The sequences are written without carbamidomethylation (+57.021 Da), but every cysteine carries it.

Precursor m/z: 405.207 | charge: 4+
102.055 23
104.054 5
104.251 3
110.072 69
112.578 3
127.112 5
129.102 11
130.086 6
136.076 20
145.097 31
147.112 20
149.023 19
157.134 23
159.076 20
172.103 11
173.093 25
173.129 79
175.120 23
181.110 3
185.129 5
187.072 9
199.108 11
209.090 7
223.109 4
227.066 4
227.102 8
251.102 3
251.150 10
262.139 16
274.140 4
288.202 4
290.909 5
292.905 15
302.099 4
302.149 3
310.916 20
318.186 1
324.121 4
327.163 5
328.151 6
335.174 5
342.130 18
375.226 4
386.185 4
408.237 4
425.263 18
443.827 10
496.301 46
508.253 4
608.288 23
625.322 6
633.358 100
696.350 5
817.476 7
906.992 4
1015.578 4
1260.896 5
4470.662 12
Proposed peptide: TATPEDADAIHAHIR
ID confidence: secure
Mods: none | Calculated mass: 1616.7907 Da | Matched intensity: 47% | Cleavages seen: 8 of 14 | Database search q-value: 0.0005
Peak annotations:
- 102.06: imm. E
- 110.07: imm. H
- 145.10: a2
- 173.09: b2
- 175.12: y1
- 274.14: b3
- 288.20: y2
- 302.10: internal DAD
- 324.12: internal PED-H2O
- 328.15: internal TPE
- 342.13: internal PED
- 408.24: y3-NH3
- 425.26: y3
- 496.30: y4
- 633.36: y5
- 817.48: y7

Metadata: Recorded for this sample: material: cell pellet. For digestion, trypsin was used. MS instrument: Q Exactive.